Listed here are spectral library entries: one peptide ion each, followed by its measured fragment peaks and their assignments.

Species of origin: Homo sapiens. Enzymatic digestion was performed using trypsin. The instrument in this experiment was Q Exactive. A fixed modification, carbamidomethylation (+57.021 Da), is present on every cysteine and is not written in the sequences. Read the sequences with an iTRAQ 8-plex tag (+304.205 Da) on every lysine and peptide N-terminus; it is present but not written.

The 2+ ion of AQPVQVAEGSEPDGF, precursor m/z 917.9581
139.087 : 134
141.093 : 336
143.100 : 373
145.100 : 403
145.110 : 152
147.109 : 246
160.088 : 189
162.094 : 124
163.098 : 176
163.111 : 154
166.086 : 244 [y(1)]
175.119 : 238
185.092 : 412
201.183 : 558
203.184 : 269
205.190 : 124
209.092 : 131
213.087 : 919
219.193 : 309
270.108 : 390 [internal PDG]
304.226 : 164
305.209 : 258
325.187 : 208 [internal QPV]
338.134 : 132 [y(3)]
371.171 : 128
376.246 : 727 [b(1)]
404.278 : 275
417.177 : 280 [y(4)-H2O]
418.294 : 222
420.237 : 173
435.187 : 907 [y(4)]
451.315 : 251
476.310 : 175 [a(2)]
504.306 : 999 [b(2)]
625.382 : 206
700.427 : 257 [b(4)]
820.449 : 159
828.487 : 382 [b(5)]
927.555 : 203 [b(6)]
1015.603 : 161
Probability correct: 99%

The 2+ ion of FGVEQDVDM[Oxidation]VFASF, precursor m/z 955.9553
110.071 : 318
136.075 : 438
138.055 : 579
141.093 : 352
143.101 : 329
145.100 : 139
147.109 : 127
160.087 : 159
162.094 : 293
163.111 : 154
166.086 : 347 [y(1)]
167.081 : 159
175.118 : 269
182.045 : 156
185.092 : 125
201.181 : 459
203.183 : 335
219.193 : 441
221.194 : 160
253.079 : 170
253.118 : 151 [y(2)]
255.086 : 999
257.092 : 436
259.093 : 931
263.070 : 426
305.208 : 311 [whole tag]
338.173 : 152
362.137 : 398 [internal VDM[Oxidation]]
374.231 : 172
390.132 : 282
393.143 : 157
418.296 : 140
451.316 : 581
452.275 : 291 [b(1)]
509.298 : 143 [b(2)]
608.365 : 353 [b(3)]
737.411 : 402 [b(4)]
980.495 : 479 [b(6)]
1079.556 : 304 [b(7)]
1194.576 : 174 [b(8)]
Probability correct: 99%